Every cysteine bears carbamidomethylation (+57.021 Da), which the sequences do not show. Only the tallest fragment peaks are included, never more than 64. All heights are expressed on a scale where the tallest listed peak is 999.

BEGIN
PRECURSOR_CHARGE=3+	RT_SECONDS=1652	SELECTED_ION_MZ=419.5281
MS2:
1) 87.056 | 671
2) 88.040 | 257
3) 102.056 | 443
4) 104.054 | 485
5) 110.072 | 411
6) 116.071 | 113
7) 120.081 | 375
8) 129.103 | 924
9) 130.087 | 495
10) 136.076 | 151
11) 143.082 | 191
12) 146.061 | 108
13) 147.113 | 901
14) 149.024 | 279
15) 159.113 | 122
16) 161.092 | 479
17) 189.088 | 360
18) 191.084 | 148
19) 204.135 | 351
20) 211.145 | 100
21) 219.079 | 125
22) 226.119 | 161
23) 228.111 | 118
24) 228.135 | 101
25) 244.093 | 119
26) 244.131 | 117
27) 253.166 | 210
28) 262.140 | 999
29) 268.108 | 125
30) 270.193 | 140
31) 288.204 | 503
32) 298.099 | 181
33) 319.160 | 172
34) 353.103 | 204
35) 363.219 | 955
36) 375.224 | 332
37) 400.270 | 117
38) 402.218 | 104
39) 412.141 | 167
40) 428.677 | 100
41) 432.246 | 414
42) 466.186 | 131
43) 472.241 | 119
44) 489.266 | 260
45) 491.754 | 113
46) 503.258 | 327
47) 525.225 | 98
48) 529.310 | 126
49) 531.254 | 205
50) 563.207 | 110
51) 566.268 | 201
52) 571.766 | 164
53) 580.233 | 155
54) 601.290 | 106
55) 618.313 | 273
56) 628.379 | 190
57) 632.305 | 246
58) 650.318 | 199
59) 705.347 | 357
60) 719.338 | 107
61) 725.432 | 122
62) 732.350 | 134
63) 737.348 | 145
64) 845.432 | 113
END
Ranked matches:
1. NCHLNENIDK: firm, 99%
Modifications: only the fixed ones
Chemical formula: C50H81N17O19S
Explained intensity: 42%
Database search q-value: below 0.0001
Stretches of unproven order: none
What each peak is: 147.11 = y1; 262.14 = y2; 375.22 = y3; 489.27 = y4; 618.31 = y5; 732.35 = y6; 845.43 = y7; 491.75 = y8^2; 571.77 = y9^2; 412.14 = b3; 525.23 = b4; 129.10 = y1-H2O; 130.09 = y1-NH3; 244.13 = y2-H2O; 472.24 = y4-NH3; 601.29 = y5-NH3; 87.06 = a1; 88.04 = D immonium; 102.06 = E immonium; 110.07 = H immonium

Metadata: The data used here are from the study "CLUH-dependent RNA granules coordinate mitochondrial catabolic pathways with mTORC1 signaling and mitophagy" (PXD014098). Origin (species): Mus musculus. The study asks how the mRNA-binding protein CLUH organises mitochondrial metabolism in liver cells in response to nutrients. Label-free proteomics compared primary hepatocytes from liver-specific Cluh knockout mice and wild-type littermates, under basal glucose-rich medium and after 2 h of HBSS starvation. Sample conditions: material: primary hepatocytes; genotype: liver-specific Cluh knockout. Peptides were produced with trypsin as the protease. Instrument = Q Exactive; fragmentation = HCD.